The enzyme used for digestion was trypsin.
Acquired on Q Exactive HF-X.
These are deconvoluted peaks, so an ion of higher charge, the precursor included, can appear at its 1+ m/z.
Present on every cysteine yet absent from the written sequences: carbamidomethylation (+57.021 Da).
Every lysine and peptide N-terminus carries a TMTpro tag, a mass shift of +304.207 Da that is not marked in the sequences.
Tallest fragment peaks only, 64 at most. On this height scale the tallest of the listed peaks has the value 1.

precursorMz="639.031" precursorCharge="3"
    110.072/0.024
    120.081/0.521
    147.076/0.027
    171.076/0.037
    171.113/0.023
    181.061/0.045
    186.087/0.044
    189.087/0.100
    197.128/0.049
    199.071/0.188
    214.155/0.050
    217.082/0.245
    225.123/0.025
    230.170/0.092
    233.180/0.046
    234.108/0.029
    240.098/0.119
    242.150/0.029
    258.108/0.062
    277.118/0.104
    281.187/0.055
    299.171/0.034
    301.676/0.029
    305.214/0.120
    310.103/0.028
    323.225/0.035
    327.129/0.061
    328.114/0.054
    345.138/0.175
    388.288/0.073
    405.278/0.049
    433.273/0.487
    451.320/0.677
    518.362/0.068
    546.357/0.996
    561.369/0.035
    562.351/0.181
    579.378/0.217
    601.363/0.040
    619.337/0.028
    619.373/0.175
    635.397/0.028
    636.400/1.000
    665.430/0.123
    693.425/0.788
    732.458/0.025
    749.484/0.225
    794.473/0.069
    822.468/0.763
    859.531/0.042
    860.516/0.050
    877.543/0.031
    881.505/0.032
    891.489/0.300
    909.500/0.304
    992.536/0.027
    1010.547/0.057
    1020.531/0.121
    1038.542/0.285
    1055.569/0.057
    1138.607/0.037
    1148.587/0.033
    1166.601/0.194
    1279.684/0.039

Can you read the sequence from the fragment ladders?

Charge 3+ and m/z 639.031 put the neutral mass of the precursor at 1914.071 Da.

The y ladder begins at 19.018 (water plus a proton) and is read from the C-terminus:
y1 451.320: +432.302 = K(+304.21)
y2 579.378: +128.058 = Q
y3 636.400: +57.022 = G
y4 749.484: +113.084 = L/I
y5 877.543: +128.059 = Q
From the end of the y ladder to the whole peptide (MH+): 1037.54 = an unread stretch

Take a proton (1.007) as the start and read the b series from the N-terminus:
b1 433.273: +432.266 = Q with the terminal +304.21
b2 546.357: +113.084 = L/I
b3 693.425: +147.068 = F
b4 822.468: +129.043 = E
b5 909.500: +87.032 = S
b6 1038.542: +129.042 = E
b7 1166.601: +128.059 = Q
b8 1279.684: +113.083 = L/I
Delta mass, final b ion to full peptide (MH+ minus water): 617.38 = an unread stretch

For the matched peptide, QLFESEQLGQK, the calculated mass is 1914.071 Da. The mass differences alone cannot distinguish L from I.

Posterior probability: 99%
What each peak is: 451.320 y1 +K | 579.378 y2 +Q | 636.400 y3 +G | 749.484 y4 +L | 877.543 y5 +Q | 433.273 b1 +Q | 546.357 b2 +L | 693.425 b3 +F | 822.468 b4 +E | 909.500 b5 +S | 1038.542 b6 +E | 1166.601 b7 +Q | 1279.684 b8 +L | 561.369 y2-H2O | 562.351 y2-NH3 | 619.373 y3-NH3 | 732.458 y4-NH3 | 860.516 y5-NH3 | 891.489 b5-H2O | 1020.531 b6-H2O | 1148.587 b7-H2O | 405.278 a1 | 518.362 a2 | 665.430 a3 | 794.473 a4 | 881.505 a5 | 1010.547 a6 | 1138.607 a7 | 171.113 internal-LG | 186.087 internal-GQ | 189.087 internal-ES-CO | 199.071 internal-ES-H2O | 214.155 internal-QL-CO | 217.082 internal-ES | 240.098 internal-EQ-H2O | 242.150 internal-QL | 258.108 internal-EQ | 277.118 internal-FE | 299.171 internal-QLG | 327.129 internal-SEQ-H2O | 345.138 internal-SEQ | 120.081 imm F | 305.214 whole tag